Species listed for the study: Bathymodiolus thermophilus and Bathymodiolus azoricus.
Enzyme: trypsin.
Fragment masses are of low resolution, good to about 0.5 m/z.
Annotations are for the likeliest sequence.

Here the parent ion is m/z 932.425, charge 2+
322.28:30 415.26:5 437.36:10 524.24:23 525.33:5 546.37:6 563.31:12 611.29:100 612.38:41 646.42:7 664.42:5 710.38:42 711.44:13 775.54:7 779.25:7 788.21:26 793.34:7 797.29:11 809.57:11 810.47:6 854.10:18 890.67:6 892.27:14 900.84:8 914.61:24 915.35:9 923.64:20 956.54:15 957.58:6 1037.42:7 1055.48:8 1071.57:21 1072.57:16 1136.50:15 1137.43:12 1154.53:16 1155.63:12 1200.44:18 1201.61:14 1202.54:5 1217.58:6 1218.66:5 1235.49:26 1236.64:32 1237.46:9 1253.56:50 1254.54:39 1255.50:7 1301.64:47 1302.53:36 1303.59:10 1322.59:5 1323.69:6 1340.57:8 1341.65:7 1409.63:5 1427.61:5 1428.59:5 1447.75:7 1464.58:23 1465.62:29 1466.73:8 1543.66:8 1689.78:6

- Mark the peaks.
  322.28: y(2) +FR, 437.36: y(3) +D, 524.24: y(4) +S, 611.29: y(5) +S, 710.38: y(6) +V, 809.57: y(7) +V, 956.54: y(8) +M[Oxidation], 1071.57: y(9) +D, 1200.44: y(10) +E, 1301.64: y(11) +T, 1464.58: y(12) +Y, 563.31: b(5), 664.42: b(6) +T, 793.34: b(7) +E, 1055.48: b(9) +DM[Oxidation], 1154.53: b(10) +V, 1253.56: b(11) +V, 1340.57: b(12) +S, 1427.61: b(13) +S, 1689.78: b(15) +DF, 1447.75: y(12)-NH3, 546.37: b(5)-NH3, 646.42: b(6)-H2O, 1037.42: b(9)-H2O, 1136.50: b(10)-H2O, 1236.64: b(11)-NH3, 1322.59: b(12)-H2O, 1323.69: b(12)-NH3, 1409.63: b(13)-H2O, 923.64: parent-H2O^2, 525.33: y(4) isotope, 612.38: y(5) isotope, 711.44: y(6) isotope, 810.47: y(7) isotope, 957.58: y(8) isotope, 1072.57: y(9) isotope, 1137.43: b(10)-H2O isotope, 1155.63: b(10) isotope, 1201.61: y(10) isotope, 1237.46: b(11)-NH3 isotope, 1254.54: b(11) isotope, 1302.53: y(11) isotope, 1341.65: b(12) isotope, 1428.59: b(13) isotope

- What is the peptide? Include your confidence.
    GTLQYTEDM[Oxidation]VVSSDFR | very strong, 99%

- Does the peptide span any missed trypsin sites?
  Missed sites: 0.

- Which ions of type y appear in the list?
  y2, y3, y4, y5, y6, y7, y8, y9, y10, y11 and y12.